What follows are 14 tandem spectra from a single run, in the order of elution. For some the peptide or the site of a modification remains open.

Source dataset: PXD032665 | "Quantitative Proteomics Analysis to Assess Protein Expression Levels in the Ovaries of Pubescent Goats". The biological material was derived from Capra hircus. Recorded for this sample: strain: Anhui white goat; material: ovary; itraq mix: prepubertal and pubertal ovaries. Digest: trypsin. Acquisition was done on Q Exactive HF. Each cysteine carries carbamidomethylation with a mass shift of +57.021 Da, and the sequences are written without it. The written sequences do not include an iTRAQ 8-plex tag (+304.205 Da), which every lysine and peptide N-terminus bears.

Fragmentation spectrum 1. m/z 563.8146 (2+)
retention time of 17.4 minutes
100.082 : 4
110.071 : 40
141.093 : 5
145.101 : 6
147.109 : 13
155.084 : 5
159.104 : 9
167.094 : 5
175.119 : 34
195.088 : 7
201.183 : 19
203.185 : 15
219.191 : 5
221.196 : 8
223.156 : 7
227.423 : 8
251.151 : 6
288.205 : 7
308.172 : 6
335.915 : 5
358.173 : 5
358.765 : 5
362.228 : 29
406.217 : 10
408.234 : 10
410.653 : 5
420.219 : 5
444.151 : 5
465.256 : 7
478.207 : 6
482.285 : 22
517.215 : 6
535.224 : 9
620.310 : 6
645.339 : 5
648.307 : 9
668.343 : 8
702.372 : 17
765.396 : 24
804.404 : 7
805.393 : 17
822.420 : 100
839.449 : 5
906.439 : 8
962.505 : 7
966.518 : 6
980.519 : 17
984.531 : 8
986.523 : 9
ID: GPGEGHLR
Confidence: 80%
Assigned peaks:
- y1 +R, 175.12
- y2 +L, 288.21
- y4 +GH, 482.29
- y6 +GE, 668.34
- y7 +P, 765.40
- b1 +G, 362.23
- b4 +PGE, 645.34
- b5 +G, 702.37
- b6^2+ +H, 420.22
- y3-NH3, 408.23
- y4-NH3, 465.26
- internal-GHL, 308.17
- internal-PGEGH, 478.21
- imm(H), 110.07

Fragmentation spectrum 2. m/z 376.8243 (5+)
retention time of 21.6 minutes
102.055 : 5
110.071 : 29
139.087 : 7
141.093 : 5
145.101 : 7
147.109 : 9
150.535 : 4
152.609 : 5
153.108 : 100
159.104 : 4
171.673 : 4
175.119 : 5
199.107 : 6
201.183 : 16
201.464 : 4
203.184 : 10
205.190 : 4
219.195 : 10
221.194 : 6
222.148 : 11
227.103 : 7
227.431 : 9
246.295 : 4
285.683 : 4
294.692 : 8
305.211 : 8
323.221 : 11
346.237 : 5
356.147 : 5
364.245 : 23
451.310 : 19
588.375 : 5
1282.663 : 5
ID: no confident match

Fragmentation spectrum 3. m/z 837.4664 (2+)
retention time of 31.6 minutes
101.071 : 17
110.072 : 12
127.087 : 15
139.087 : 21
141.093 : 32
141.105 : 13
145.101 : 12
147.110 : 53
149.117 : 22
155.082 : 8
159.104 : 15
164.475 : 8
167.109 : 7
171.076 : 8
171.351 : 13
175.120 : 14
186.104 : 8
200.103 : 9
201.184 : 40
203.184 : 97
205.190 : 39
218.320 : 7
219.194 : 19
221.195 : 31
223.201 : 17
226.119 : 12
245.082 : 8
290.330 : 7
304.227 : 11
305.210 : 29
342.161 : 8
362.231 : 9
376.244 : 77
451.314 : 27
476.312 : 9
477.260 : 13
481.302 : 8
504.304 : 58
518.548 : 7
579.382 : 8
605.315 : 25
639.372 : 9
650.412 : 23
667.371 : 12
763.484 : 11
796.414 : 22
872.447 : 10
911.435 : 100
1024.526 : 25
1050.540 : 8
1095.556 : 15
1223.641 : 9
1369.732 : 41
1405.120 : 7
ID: AQYEDIAQK
Confidence: 95%
Protein: Keratin, type II cytoskeletal 1 (KRT1, P04264)
Assigned peaks:
- y1 +K, 451.31
- y2 +Q, 579.38
- y3 +A, 650.41
- y4 +I, 763.48
- b1 +A, 376.24
- b2 +Q, 504.30
- b3 +Y, 667.37
- b4 +E, 796.41
- b5 +D, 911.44
- b6 +I, 1024.53
- b7 +A, 1095.56
- b8 +Q, 1223.64
- a2, 476.31
- a3, 639.37
- imm(Q), 101.07
- intact tag, 305.21

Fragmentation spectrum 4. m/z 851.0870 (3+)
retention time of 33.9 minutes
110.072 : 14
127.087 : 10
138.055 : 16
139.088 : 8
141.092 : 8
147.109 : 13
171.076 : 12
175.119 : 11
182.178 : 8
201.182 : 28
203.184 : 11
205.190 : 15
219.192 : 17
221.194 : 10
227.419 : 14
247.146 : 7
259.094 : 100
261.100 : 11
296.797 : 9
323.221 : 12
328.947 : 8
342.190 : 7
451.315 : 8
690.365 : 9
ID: unknown

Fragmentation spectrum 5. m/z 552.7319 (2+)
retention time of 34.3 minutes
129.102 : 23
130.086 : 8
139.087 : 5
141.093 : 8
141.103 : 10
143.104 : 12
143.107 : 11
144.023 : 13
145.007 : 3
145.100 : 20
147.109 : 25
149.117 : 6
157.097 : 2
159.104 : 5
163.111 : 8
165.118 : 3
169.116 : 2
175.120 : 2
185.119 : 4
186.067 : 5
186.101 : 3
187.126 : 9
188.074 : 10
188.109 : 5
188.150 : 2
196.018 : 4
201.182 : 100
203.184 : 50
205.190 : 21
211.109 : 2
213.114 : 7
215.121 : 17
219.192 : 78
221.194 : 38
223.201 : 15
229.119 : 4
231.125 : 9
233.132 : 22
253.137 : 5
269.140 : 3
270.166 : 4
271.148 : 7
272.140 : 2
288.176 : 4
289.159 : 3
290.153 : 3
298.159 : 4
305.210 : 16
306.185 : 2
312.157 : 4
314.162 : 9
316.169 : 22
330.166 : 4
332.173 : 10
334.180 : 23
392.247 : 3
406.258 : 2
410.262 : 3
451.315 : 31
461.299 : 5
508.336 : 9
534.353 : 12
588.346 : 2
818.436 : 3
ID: none found

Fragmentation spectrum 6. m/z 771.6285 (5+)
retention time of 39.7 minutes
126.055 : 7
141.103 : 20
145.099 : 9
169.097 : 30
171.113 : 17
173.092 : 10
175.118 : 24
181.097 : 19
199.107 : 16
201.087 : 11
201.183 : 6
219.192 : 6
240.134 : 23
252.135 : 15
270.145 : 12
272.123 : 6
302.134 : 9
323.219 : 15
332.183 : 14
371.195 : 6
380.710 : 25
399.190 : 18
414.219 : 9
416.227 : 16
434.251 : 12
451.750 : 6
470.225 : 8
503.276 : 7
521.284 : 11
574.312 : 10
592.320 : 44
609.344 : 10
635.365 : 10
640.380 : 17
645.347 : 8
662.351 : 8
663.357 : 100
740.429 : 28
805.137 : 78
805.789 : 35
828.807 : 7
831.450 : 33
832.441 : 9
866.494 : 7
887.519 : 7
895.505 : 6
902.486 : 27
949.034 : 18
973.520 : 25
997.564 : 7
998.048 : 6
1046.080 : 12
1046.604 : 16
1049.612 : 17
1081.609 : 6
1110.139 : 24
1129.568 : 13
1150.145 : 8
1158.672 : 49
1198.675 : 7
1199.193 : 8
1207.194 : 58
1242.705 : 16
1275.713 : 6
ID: unidentified

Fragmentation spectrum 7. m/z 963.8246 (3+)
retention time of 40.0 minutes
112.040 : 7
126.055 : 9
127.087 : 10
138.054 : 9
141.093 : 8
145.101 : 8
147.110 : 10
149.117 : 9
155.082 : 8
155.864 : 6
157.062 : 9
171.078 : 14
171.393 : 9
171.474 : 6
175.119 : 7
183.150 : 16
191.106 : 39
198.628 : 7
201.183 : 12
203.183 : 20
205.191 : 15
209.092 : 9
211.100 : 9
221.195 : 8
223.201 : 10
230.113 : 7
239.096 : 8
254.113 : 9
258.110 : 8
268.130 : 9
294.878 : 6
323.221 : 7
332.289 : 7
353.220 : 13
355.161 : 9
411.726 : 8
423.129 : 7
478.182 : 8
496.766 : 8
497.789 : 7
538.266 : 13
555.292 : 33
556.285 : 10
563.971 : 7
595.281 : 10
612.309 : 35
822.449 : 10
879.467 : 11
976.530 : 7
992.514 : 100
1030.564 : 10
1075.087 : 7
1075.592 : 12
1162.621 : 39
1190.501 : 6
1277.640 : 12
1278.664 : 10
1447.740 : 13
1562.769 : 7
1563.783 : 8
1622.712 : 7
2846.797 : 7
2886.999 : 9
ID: unassigned

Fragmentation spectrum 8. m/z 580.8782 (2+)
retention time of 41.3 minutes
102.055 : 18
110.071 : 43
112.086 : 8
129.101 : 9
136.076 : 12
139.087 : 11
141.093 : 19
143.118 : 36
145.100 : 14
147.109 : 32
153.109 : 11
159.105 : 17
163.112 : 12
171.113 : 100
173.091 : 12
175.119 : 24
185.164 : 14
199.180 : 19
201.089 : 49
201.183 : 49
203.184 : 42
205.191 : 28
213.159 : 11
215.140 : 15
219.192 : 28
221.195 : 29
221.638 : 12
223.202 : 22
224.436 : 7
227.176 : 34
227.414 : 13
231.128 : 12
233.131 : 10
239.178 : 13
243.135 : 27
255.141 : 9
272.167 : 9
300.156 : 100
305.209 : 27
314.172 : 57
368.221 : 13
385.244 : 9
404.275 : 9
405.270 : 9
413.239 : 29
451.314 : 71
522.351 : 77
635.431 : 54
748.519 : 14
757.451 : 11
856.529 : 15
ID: unassigned

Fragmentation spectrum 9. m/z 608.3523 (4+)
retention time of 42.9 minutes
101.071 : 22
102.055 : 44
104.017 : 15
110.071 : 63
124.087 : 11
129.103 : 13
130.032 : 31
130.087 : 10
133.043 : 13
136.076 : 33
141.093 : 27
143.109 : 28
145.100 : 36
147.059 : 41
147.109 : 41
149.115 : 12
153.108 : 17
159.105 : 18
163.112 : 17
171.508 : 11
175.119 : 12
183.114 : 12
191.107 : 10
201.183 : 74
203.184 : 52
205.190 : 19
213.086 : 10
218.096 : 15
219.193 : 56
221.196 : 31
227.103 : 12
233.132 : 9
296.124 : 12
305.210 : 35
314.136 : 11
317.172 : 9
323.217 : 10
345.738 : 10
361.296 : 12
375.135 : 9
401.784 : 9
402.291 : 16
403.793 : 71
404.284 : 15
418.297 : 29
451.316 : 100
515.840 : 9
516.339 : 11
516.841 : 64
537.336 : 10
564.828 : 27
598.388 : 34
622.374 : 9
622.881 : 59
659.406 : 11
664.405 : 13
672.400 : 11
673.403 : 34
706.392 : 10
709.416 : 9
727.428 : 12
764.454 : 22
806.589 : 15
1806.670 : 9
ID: no peptide assigned

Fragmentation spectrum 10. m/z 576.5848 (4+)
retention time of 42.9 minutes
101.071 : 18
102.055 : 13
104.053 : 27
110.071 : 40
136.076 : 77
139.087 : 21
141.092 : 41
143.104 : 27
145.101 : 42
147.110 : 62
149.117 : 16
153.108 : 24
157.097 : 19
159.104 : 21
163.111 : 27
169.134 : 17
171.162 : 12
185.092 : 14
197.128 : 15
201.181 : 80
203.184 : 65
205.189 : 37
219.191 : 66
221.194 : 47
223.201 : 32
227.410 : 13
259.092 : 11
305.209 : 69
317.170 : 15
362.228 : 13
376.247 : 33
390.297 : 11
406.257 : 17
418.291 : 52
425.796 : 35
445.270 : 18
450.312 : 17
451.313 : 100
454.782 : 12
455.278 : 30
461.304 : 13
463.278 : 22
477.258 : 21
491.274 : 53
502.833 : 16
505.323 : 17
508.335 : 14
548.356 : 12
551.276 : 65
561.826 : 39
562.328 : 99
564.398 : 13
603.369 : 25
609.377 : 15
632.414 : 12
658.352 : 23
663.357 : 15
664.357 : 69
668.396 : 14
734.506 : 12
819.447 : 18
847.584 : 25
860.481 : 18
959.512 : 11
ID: no confident match

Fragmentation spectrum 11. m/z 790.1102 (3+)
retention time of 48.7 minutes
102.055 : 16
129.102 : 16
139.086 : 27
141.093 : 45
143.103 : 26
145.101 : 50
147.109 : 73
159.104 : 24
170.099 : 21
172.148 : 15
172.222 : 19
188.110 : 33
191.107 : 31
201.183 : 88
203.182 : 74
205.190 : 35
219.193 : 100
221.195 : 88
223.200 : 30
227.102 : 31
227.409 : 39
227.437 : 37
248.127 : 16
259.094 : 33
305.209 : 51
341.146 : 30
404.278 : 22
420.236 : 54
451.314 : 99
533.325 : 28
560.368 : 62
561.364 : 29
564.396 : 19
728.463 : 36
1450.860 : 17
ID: no reliable match

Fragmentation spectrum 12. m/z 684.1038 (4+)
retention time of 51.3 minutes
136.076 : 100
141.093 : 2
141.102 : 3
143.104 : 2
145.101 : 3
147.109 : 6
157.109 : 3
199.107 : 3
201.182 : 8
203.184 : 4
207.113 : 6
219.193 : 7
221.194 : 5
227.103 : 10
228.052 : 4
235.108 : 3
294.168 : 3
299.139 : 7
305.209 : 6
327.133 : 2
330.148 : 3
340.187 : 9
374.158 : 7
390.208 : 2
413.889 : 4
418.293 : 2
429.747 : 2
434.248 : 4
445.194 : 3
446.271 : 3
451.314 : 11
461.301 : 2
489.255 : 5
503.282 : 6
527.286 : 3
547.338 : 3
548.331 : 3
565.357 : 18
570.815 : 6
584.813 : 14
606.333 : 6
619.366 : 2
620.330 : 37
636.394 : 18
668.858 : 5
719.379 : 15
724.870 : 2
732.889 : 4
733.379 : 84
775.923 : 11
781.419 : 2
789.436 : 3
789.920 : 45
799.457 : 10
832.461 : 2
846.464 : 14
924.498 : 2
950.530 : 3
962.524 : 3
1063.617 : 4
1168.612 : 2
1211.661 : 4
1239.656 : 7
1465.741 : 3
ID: none found

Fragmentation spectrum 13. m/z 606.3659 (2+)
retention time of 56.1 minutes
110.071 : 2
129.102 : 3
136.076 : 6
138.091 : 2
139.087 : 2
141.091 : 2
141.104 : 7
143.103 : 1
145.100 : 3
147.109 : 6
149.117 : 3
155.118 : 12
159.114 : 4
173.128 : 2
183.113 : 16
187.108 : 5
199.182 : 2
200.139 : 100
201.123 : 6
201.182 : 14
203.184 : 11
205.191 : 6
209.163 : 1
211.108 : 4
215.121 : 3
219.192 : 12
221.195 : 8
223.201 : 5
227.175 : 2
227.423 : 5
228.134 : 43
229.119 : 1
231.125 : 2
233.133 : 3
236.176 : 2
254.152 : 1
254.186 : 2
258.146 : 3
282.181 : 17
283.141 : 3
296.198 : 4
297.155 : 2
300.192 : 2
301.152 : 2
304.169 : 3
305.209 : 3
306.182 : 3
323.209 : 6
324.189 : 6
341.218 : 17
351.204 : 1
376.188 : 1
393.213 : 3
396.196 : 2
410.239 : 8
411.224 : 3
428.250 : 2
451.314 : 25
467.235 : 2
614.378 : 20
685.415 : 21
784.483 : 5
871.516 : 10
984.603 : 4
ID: not identified

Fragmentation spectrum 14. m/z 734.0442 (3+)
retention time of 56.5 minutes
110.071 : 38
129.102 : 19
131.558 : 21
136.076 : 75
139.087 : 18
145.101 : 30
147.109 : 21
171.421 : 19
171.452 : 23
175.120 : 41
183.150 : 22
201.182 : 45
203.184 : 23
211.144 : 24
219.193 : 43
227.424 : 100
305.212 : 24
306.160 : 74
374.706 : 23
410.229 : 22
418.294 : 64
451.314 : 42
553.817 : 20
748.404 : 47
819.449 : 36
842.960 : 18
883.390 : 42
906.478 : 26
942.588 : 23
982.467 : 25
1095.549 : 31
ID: LSQDASQALVEAYVDMR
Confidence: 99%
Protein: DNA replication licensing factor MCM4 (MCM4, A0A452F3J6)
Assigned peaks:
- y1 +R, 175.12
- y2 +M, 306.16
- y7, 883.39
- y8 +V, 982.47
- y9 +L, 1095.55
- b1 +L, 418.29
- b4 +SQD, 748.40
- b5 +A, 819.45
- b6 +S, 906.48
- imm(Y), 136.08
- intact tag, 305.21